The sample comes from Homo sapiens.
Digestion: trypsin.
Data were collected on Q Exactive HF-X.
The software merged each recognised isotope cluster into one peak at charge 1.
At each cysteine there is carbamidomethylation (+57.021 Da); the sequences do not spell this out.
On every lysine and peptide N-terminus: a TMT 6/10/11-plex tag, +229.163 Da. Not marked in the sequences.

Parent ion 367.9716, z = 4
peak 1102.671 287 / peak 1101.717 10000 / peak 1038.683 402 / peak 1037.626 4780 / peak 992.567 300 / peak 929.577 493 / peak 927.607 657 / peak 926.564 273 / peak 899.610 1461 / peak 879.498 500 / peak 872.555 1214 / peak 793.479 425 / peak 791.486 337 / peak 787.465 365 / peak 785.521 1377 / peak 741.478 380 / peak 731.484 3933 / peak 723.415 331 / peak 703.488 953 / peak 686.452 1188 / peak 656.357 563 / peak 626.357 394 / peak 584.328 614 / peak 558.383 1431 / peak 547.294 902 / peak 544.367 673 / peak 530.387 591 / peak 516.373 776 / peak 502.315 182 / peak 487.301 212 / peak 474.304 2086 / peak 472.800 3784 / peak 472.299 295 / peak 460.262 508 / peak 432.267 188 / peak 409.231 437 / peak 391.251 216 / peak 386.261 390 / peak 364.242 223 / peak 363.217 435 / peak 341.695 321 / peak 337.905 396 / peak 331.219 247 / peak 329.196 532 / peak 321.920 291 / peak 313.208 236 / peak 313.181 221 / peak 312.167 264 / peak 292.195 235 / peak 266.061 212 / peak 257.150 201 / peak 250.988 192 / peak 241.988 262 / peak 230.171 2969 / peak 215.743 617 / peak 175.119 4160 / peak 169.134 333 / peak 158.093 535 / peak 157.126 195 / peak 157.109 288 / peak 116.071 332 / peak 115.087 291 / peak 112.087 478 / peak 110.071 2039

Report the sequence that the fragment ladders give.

The precursor is at m/z 367.9716, its charge is 4+, and its neutral mass is 1467.857 Da.

Reading from the C-terminal end, the y series starts at water plus a proton (19.018):
y1 175.119: +156.101 = R
y3 329.196: +154.077 = a gap that may be G + P (this step gives no order)
y4 686.452: +357.256 = K(+229.16)
y5 785.521: +99.069 = V
Taking the last y ion from MH+ leaves 683.34 = an open gap

b ladder, read from the N-terminal end, beginning with a proton (1.007):
b1 331.219: +330.212 = T with the terminal +229.16
b2 460.262: +129.043 = E
b3 547.294: +87.032 = S

Between the cleavages of b 547.294 and y 785.521, by the precursor mass: 137.06 = H

Result: TESHVK<gap 154.077>R, incomplete where a mass is shown.

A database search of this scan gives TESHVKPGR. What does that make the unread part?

PG weighs 154.074, for the gap of 154.077.
Peptide mass: 1467.856 Da (calculated).

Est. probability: 99%
Identified fragments: imm. H = 110.07; imm. R-NH3 = 112.09; y1-H2O+ = 157.11; y1-NH3+ = 158.09; y1+ = 175.12; tag ion = 230.17; y3-NH3+ = 312.17; y3+ = 329.20; b1+ = 331.22; a2+ = 432.27; b2+ = 460.26; b3+ = 547.29; y4+ = 686.45; y5+ = 785.52